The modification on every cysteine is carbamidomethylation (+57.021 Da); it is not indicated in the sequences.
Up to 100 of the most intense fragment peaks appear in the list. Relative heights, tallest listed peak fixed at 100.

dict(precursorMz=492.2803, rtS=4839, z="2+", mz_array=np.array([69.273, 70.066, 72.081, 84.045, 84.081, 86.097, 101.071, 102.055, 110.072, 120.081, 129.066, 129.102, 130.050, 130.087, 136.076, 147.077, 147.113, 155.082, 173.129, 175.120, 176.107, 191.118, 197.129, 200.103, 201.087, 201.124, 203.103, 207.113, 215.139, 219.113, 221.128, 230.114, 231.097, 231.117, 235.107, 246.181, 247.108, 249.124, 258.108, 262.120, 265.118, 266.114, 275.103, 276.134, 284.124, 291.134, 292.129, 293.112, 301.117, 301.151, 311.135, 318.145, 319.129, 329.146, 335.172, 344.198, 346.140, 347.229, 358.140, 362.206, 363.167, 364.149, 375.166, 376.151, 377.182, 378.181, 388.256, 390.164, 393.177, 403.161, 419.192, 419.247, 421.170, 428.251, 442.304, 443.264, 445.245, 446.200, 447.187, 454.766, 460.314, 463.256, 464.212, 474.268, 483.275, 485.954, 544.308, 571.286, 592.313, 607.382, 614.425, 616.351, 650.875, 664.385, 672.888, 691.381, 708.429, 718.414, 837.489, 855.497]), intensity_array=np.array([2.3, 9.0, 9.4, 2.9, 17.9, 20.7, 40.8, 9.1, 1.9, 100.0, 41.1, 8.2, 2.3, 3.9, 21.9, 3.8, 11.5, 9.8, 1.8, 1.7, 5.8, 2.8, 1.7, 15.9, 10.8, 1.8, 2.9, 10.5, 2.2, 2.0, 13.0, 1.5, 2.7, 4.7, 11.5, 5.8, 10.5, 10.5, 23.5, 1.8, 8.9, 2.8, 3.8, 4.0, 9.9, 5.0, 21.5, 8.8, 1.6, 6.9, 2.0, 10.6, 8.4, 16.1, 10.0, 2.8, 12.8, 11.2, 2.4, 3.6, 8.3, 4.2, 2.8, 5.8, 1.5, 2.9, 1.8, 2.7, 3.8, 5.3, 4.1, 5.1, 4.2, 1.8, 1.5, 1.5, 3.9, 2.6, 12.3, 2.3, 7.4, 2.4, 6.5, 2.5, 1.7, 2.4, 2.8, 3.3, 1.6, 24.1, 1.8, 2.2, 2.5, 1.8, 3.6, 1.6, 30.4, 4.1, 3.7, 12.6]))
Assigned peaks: 147.11 y1 +K, 246.18 y2 +V, 347.23 y3 +T, 460.31 y4 +L, 607.38 y5 +F, 708.43 y6 +T, 855.50 y7 +F, 428.25 y7^2+, 129.07 b2 +GA, 276.13 b3 +F, 377.18 b4 +T, 129.10 y1-H2O, 130.09 y1-NH3, 442.30 y4-H2O, 837.49 y7-H2O, 419.25 y7-H2O^2+, 454.77 y8-H2O^2+, 101.07 a2, 483.28 p-H2O^2+, 173.13 int TV-CO, 191.12 int AF-CO, 197.13 int LT-H2O, 201.12 int TV, 215.14 int LT, 219.11 int AF, 221.13 int FT-CO, 249.12 int FT, 344.20 int TFL-H2O, 362.21 int TFL, 463.26 int TFLT, 72.08 V immonium, 84.08 K-NH3 immonium, 86.10 L/I immonium, 120.08 F immonium
Peptide call: GAFTFLTVK
Assignment confidence: 0.99
Precursor mass error: -2.8 ppm | Intensity explained: 51% | Bonds covered: 7 of 8 | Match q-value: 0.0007 | Protein match: Cyclic nucleotide-binding domain-containing protein (F7D13_02295, A0ABX6EDK9) | Residues: 68-76 | Observed mass: 982.546 Da | Order taken from the database: G1-A2

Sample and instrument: Organism of origin: Methylocystis hydrogenophila. Cell pellets lysed by sonication in 2% sodium deoxycholate with TCEP at 95 °C, alkylated with iodoacetamide, digested with LysC and trypsin, SDC removed with TFA, C18 desalted; label-free LC-MS/MS on Q Exactive. Protease: trypsin. Instrument: Q Exactive.